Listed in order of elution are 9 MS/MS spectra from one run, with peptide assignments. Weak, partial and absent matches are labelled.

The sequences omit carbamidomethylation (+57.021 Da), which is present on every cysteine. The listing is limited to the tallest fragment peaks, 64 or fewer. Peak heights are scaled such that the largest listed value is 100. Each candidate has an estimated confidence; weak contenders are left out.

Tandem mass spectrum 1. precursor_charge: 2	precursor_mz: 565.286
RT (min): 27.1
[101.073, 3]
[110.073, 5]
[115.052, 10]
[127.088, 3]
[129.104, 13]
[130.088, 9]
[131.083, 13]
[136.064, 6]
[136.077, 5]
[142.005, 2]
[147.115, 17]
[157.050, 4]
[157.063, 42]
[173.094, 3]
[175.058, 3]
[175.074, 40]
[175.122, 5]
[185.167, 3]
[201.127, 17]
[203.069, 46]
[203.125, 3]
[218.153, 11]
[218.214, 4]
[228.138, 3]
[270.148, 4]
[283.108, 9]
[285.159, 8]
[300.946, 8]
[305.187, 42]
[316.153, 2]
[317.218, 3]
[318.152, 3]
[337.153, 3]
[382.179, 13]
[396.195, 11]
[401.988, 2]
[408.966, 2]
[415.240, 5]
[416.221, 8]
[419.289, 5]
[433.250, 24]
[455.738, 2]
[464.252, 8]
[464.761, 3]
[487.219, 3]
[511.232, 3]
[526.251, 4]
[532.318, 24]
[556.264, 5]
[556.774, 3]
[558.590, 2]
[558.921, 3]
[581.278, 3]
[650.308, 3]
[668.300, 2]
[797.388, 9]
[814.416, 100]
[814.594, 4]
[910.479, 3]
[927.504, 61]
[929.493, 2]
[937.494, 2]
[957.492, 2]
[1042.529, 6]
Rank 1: SDINGQ[Ammonia-loss]VQSAK (possible, 50%); SDIN[Ammonia-loss]GQVQSAK (unlikely, 20%)
Peak labels (best match):
- 101.073: Q immonium
- 129.104: y1-H2O
- 130.088: y1-NH3
- 147.115: y1
- 175.074: a2
- 201.127: y2-NH3
- 203.069: b2
- 218.153: y2
- 228.138: int. IN
- 283.108: int. NGQ[Ammonia-loss]
- 285.159: int. ING
- 305.187: y3
- 316.153: b3
- 382.179: int. NGQ[Ammonia-loss]V
- 396.195: int. INGQ[Ammonia-loss]
- 415.240: y4-H2O
- 416.221: y4-NH3
- 433.250: y4
- 455.738: y9-NH3²⁺
- 464.252: y9²⁺
- 487.219: b5
- 532.318: y5
- 556.774: p-NH3²⁺
- 797.388: y8-NH3
- 814.416: y8
- 910.479: y9-NH3
- 927.504: y9
- 1042.529: y10

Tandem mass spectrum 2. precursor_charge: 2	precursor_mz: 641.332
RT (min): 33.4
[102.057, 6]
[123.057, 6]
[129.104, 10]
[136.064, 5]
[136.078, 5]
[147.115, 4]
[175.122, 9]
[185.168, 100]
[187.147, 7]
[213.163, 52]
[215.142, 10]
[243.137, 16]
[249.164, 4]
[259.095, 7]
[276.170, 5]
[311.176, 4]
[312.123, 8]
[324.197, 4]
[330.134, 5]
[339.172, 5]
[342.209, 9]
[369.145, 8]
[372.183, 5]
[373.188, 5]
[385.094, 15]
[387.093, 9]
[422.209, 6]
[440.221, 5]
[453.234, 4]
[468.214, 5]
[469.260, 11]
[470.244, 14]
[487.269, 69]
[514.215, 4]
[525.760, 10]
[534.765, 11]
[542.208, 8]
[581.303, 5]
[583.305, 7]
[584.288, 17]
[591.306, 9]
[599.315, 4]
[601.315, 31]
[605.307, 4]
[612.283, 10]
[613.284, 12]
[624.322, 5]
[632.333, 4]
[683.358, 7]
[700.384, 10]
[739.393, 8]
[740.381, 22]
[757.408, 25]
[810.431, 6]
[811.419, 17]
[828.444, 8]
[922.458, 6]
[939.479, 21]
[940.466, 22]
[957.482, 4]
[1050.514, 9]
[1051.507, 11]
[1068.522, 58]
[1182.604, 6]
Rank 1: unknown

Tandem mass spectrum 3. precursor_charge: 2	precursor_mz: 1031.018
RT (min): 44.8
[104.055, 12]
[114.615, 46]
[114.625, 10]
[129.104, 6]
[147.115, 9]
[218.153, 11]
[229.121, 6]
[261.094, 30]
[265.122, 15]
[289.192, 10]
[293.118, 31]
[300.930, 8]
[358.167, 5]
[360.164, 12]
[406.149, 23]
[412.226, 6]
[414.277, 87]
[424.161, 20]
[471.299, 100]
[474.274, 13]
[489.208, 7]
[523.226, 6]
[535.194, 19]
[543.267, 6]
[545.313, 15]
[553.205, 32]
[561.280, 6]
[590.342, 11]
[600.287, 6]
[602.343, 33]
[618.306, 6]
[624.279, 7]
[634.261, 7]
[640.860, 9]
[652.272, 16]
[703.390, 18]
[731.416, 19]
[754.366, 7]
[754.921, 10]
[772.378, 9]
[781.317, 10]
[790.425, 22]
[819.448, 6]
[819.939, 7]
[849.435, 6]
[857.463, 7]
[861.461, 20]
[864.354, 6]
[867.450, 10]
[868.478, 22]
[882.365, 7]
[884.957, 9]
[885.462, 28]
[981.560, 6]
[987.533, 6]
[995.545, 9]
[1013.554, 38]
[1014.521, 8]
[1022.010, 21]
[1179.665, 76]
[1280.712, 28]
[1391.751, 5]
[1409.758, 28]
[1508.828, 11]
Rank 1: EYMEVETPTLHSVAGGAAAK (confident, 99%)
Elemental formula: C89H141N23O31S; Theoretical neutral mass: 2059.9885 Da; Intensity explained: 54%; Taxon: Brochothrix thermosphacta; Residues the ladder does not order: E1-Y2, P8-T9, S12-V13, G15-A17
Peak labels:
- 104.055: M immonium
- 129.104: y1-H2O
- 147.115: y1
- 218.153: y2
- 229.121: int. EV
- 261.094: int. ME
- 265.122: a2
- 289.192: y3
- 293.118: b2
- 358.167: int. EVE
- 360.164: int. MEV
- 406.149: b3-H2O
- 424.161: b3
- 474.274: y6
- 489.208: int. MEVE
- 523.226: int. YMEV
- 535.194: b4-H2O
- 545.313: y7
- 553.205: b4
- 590.342: y13²⁺
- 624.279: a5
- 634.261: b5-H2O
- 640.860: y14²⁺
- 652.272: b5
- 731.416: y9
- 754.921: y16²⁺
- 781.317: b6
- 819.448: y17²⁺
- 864.354: b7-H2O
- 868.478: y10
- 882.365: b7
- 884.957: y18²⁺
- 981.560: y11
- 1022.010: p-H2O²⁺
- 1179.665: y13
- 1280.712: y14
- 1391.751: y15-H2O
- 1409.758: y15
- 1508.828: y16

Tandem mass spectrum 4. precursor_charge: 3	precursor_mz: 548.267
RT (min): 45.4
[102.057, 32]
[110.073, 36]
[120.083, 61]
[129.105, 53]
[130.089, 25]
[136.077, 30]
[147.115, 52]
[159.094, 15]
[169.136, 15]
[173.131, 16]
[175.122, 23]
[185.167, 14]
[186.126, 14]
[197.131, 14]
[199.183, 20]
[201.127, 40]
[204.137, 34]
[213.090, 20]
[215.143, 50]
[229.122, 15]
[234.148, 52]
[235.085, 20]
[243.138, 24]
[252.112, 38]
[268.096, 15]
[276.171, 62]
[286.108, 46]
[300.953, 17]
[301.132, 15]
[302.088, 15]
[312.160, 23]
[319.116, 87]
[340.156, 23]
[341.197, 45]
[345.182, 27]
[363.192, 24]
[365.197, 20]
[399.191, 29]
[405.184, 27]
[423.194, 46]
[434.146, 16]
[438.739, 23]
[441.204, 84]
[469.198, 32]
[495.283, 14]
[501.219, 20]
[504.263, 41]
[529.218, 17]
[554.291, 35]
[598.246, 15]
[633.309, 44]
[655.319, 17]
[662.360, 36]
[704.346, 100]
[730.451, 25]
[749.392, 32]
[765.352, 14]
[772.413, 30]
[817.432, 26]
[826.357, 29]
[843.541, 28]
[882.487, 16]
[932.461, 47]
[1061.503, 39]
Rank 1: IED[Dehydrated]ELEDLAEYHGK (likely, 80%); IEDE[Dehydrated]LEDLAEYHGK (unlikely, 10%)
Taxon: Brochothrix thermosphacta
Peak labels (best match):
- 102.057: E immonium
- 110.073: H immonium
- 129.105: y1-H2O
- 130.089: y1-NH3
- 136.077: Y immonium
- 147.115: y1
- 186.126: y2-H2O
- 204.137: y2
- 215.143: a2
- 243.138: b2
- 312.160: a3
- 340.156: b3
- 341.197: y3
- 441.204: a4
- 469.198: b4
- 501.219: int. AEYH
- 504.263: y4
- 633.309: y5
- 704.346: y6
- 765.352: y13²⁺
- 817.432: y7
- 826.357: b7
- 932.461: y8
- 1061.503: y9

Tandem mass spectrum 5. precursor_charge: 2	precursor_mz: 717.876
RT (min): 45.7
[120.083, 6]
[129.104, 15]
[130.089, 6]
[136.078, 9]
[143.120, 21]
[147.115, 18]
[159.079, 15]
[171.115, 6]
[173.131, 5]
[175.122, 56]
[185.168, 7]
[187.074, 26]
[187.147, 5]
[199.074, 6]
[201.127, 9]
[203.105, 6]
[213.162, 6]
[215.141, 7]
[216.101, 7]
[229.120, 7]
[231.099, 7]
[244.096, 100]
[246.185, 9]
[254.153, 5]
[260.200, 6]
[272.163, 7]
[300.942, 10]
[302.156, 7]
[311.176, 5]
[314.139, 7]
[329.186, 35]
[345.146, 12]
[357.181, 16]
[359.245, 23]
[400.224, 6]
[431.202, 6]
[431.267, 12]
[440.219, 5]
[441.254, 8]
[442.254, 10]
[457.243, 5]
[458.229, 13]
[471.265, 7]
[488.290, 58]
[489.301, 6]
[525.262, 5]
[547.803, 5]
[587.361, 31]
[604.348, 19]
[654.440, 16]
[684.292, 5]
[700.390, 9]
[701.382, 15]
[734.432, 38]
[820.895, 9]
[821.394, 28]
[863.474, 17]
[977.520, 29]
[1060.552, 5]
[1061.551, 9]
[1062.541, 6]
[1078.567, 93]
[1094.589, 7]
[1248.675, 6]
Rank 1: no reliable match

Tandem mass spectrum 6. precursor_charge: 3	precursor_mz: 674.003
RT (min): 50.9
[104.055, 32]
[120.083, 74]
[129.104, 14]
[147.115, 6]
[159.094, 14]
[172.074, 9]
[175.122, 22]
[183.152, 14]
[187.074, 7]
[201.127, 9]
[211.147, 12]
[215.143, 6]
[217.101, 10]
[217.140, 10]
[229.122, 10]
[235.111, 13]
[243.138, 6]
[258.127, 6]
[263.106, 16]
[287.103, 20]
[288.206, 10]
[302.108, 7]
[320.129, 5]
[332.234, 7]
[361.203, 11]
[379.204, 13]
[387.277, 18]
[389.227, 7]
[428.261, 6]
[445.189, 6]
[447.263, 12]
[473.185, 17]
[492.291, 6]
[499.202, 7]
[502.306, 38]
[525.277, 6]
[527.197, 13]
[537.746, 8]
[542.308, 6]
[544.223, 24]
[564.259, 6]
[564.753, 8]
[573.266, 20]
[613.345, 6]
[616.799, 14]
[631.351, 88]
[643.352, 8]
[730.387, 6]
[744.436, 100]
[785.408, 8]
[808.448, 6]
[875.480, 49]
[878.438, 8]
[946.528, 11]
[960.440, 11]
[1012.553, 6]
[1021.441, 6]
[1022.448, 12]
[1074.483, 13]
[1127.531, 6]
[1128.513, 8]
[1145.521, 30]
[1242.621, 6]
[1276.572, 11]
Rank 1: KADLNTSN[Deamidated]DNAMLEDVIR (probable, 90%)
Elemental formula: C82H138N24O33S; Theoretical neutral mass: 2018.9579 Da; Intensity explained: 54%; Residues the ladder does not order: K1-L4, N5-T6, N8-D9
Peak labels:
- 104.055: M immonium
- 175.122: y1
- 187.074: int. AD
- 201.127: int. DL-CO
- 215.143: int. LE-CO
- 229.122: int. DL
- 243.138: int. LE
- 288.206: y2
- 387.277: y3
- 428.261: b4
- 502.306: y4
- 525.277: b5-NH3
- 537.746: b10²⁺
- 564.259: b11-H2O²⁺
- 564.753: b11-NH3²⁺
- 573.266: b11²⁺
- 613.345: y5-H2O
- 631.351: y5
- 643.352: b6
- 730.387: b7
- 744.436: y6
- 875.480: y7
- 960.440: b9
- 1074.483: b10
- 1145.521: b11
- 1276.572: b12

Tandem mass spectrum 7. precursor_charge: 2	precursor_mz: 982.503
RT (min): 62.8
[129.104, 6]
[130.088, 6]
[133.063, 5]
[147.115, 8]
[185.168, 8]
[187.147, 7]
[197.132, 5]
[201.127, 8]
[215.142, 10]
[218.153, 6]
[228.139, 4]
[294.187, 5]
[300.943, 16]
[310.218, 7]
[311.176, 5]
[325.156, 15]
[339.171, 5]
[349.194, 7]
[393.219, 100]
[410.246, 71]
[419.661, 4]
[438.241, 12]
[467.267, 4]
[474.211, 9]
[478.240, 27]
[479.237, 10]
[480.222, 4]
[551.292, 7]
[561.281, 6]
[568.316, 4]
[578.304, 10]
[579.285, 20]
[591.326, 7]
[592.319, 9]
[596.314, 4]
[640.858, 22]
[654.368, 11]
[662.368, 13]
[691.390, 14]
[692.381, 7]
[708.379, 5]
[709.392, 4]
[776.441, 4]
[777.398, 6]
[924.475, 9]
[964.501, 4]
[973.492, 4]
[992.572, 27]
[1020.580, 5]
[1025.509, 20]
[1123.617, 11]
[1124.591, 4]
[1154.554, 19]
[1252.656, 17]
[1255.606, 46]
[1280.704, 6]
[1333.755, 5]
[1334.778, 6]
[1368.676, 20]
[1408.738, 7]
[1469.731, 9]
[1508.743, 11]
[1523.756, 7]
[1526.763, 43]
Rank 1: VN[Ammonia-loss]QIGTLTETFDAIEMAK (possible, 50%); VNQ[Ammonia-loss]IGTLTETFDAIEMAK (unlikely, 20%)
Peak labels (best match):
- 129.104: y1-H2O
- 130.088: y1-NH3
- 147.115: y1
- 201.127: y2-NH3
- 218.153: y2
- 325.156: b3
- 339.171: int. N[Ammonia-loss]QI
- 349.194: y3
- 410.246: a4
- 438.241: b4
- 478.240: y4
- 568.316: a6
- 578.304: b6-H2O
- 579.285: b6-NH3
- 591.326: y5
- 596.314: b6
- 662.368: y6
- 691.390: b7-H2O
- 692.381: b7-NH3
- 709.392: b7
- 777.398: y7
- 924.475: y8
- 973.492: p-H2O²⁺
- 1025.509: y9
- 1154.554: y10
- 1255.606: y11
- 1368.676: y12
- 1469.731: y13
- 1508.743: y14-H2O
- 1526.763: y14

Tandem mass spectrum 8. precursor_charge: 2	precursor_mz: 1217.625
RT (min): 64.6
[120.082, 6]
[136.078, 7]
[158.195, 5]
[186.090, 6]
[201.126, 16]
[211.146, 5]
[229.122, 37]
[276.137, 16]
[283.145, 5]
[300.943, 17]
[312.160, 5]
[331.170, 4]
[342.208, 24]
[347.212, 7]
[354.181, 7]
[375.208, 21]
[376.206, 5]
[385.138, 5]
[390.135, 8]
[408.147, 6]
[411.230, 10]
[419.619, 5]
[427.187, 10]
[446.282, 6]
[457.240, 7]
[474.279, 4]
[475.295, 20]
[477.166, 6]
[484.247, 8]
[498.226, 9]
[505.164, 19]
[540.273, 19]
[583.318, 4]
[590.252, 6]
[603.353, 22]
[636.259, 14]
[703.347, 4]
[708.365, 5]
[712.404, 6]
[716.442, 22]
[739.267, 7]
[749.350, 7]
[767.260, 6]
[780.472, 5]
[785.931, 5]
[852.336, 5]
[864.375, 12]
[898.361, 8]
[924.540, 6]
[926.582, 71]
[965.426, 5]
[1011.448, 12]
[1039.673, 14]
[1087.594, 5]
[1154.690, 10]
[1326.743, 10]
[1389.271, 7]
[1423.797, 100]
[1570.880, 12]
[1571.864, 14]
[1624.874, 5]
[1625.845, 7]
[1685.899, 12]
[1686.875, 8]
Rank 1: DLLS[Formyl]EYDFPGDDIPIIQGSALK (unlikely, 30%)
Peak labels:
- 120.082: F immonium
- 136.078: Y immonium
- 186.090: int. QG
- 201.126: a2
- 211.146: int. IP
- 229.122: b2
- 342.208: b3
- 385.138: int. PGDD
- 390.135: int. S[Formyl]EY-H2O
- 408.147: int. S[Formyl]EY
- 457.240: b4
- 475.295: y5
- 498.226: int. PGDDI
- 603.353: y6
- 712.404: y14²⁺
- 716.442: y7
- 749.350: b6
- 785.931: y15²⁺
- 864.375: b7
- 926.582: y9
- 1011.448: b8
- 1039.673: y10
- 1154.690: y11
- 1326.743: y13
- 1423.797: y14
- 1570.880: y15
- 1685.899: y16

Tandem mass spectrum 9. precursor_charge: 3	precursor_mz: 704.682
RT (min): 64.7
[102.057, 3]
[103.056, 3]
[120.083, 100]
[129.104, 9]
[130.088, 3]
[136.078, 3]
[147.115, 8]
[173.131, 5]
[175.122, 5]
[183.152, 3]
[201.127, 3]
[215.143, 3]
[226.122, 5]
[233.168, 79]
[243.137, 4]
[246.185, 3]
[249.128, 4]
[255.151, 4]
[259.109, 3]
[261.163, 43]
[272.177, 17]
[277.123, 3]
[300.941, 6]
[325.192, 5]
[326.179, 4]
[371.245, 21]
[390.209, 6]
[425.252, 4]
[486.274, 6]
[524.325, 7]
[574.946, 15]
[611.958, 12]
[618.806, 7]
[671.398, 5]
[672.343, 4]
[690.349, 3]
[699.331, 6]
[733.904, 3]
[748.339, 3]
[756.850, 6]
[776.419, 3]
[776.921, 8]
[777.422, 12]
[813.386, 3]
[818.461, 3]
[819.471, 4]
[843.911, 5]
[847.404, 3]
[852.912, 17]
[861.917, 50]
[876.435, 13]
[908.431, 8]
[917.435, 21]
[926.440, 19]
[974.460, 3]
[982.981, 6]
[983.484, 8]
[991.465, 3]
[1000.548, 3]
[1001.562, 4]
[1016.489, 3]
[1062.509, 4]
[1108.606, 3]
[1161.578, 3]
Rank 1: FLEPIDVVVADGFGEDVPR with a calcium ion in place of two protons (+37.947 Da); the site is not settled (probable, 90%)
Taxon: Brochothrix thermosphacta
Peak labels:
- 102.057: E immonium
- 120.083: F immonium
- 175.122: y1
- 215.143: int. LE-CO
- 233.168: a2
- 243.137: int. LE
- 255.151: y2-NH3
- 261.163: b2
- 272.177: y2
- 371.245: y3
- 390.209: b3
- 486.274: y4
- 574.946: y16³⁺
- 672.343: y6
- 748.339: y14-NH3²⁺
- 756.850: y14²⁺
- 813.386: y15²⁺
- 852.912: y16-H2O²⁺
- 861.917: y16²⁺
- 876.435: y8
- 917.435: y17-H2O²⁺
- 926.440: y17²⁺
- 974.460: y18-NH3²⁺
- 982.981: y18²⁺
- 983.484: y18²⁺ M+1
- 991.465: y9
- 1062.509: y10
- 1161.578: y11

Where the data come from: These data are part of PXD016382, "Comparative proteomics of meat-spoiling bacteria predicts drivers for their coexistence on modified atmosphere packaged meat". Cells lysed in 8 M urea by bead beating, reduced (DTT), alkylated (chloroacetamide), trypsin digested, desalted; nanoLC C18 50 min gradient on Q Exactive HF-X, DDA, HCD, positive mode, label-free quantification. Recorded for this sample: material: bacterial cells; medium: meat simulation medium; time: exponential growth phase. Proteins were digested with trypsin. Peptides were fragmented with HCD and the spectra were recorded on Q Exactive HF-X.